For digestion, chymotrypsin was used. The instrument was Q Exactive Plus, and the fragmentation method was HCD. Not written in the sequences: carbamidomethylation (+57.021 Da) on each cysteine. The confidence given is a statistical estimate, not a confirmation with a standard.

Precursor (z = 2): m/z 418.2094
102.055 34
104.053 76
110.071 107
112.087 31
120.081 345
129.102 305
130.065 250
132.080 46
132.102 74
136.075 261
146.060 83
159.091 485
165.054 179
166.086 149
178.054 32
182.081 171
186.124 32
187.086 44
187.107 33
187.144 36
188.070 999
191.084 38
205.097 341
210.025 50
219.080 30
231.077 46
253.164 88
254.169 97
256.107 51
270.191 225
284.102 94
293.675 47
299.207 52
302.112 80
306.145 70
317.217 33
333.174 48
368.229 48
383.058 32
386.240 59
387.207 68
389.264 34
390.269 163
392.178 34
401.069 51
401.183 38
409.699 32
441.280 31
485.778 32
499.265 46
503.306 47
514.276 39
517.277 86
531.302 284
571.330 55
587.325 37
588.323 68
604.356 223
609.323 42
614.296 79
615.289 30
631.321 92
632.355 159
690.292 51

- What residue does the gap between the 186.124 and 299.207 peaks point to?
  The residue mass of leucine or isoleucine (L/I) is 113.084, which matches the gap of 113.083.

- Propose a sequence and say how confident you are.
  KGLSMNW, near certain, 99%

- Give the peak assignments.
    104.053 Imm-M
  159.091 Imm-W
  186.124 b2
  187.086 y1-H2O
  205.097 y1
  299.207 b3
  302.112 y2-NH3
  368.229 b4-H2O
  386.240 b4
  409.699 parent-NH3^2
  499.265 b5-H2O
  517.277 b5
  614.296 b6-NH3
  631.321 b6
  690.292 y6-NH3